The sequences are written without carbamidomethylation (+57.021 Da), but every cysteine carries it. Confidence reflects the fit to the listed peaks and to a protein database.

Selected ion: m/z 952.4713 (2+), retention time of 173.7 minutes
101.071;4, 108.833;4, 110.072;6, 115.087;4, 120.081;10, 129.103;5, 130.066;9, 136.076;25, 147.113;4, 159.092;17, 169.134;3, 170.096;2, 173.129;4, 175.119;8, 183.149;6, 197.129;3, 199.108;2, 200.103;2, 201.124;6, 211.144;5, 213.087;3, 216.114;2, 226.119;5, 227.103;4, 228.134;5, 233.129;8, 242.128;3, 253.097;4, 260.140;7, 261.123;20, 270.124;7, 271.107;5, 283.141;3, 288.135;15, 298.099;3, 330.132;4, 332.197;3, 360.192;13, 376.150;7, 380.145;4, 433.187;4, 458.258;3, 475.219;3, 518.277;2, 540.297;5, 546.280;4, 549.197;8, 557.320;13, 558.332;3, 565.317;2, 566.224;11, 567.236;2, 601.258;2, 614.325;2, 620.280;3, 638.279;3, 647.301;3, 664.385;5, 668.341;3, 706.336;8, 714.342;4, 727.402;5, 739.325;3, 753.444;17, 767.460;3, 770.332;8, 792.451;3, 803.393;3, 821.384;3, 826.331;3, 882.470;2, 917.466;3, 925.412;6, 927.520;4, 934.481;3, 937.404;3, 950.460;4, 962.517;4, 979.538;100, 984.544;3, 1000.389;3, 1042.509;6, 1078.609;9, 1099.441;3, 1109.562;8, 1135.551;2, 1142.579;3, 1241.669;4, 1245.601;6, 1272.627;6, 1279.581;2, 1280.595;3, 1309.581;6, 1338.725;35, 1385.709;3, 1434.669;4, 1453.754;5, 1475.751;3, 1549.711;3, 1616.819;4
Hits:
1) WTYDPYVPEPVPWVR (almost certain, 99%)
Modifications: none; Formula: C94H126N20O23; Monoisotopic mass: 1902.9305 Da; Precursor mass error: -1.3 ppm; Matched intensity: 57%; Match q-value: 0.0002; Taxon: Gallus gallus; Order taken from the database: W1-T2, P8-E9, P10-V11, P12-V14
Fragment ions: y1 +R = 175.119 | y4 +PWV = 557.320 | y6 +PV = 753.444 | y8 +PE = 979.538 | y9 +V = 1078.609 | y10 +Y = 1241.669 | y11 +P = 1338.725 | y12 +D = 1453.754 | y13 +Y = 1616.819 | b2 +WT = 288.135 | b4 +YD = 566.224 | b7 +PYV = 925.412 | y4-NH3 = 540.297 | y8-NH3 = 962.517 | b2-H2O = 270.124 | b3-H2O = 433.187 | a2 = 260.140 | internal VP-CO = 169.134 | internal VP = 197.129 | internal PE-CO = 199.108 | internal DP = 213.087 | internal PE = 227.103 | internal PY-CO = 233.129 | internal PY = 261.123 | internal PYV = 360.192 | internal YDP = 376.150 | internal TYD = 380.145 | internal DPYV = 475.219 | immonium Y = 136.076 | immonium W = 159.092

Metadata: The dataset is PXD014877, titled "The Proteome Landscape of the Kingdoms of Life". The sample: organism: Gallus gallus; fraction: high-pH fraction 7. Cleavage enzyme: trypsin. Setup: Q Exactive, HCD.